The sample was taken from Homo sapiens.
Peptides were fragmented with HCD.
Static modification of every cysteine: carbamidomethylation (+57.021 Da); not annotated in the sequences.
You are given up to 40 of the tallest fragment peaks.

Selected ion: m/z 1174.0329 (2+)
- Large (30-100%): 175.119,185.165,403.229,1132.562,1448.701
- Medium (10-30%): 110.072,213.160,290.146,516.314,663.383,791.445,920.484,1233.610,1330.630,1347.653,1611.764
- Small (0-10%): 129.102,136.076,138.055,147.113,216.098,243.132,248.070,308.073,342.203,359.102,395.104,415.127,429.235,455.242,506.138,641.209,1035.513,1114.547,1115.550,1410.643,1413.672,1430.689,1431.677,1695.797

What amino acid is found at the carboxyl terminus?
Arginine, R.

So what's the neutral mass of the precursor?
From (m/z − 1.00728) × 2 we get 2346.051 Da.

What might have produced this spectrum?
VIESCM[Oxidation]YTNTPDEQFILDR
How sure: 99%

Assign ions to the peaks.
136.076 is immonium Y, 175.119 is y1, 185.165 is a2, 213.160 is b2, 216.098 is int. TN, 243.132 is int. IE, 248.070 is int. SC, 290.146 is y2, 308.073 is int. CM[Oxidation], 342.203 is b3, 395.104 is int. SCM[Oxidation], 403.229 is y3, 429.235 is b4, 516.314 is y4, 663.383 is y5, 791.445 is y6, 920.484 is y7, 1035.513 is y8, 1114.547 is y9-H2O, 1115.550 is y9-H2O iso1, 1132.562 is y9, 1233.610 is y10, 1330.630 is y11-NH3, 1347.653 is y11, 1430.689 is y12-H2O, 1431.677 is y12-NH3, 1448.701 is y12, 1611.764 is y13

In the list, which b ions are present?
b2, b3 and b4.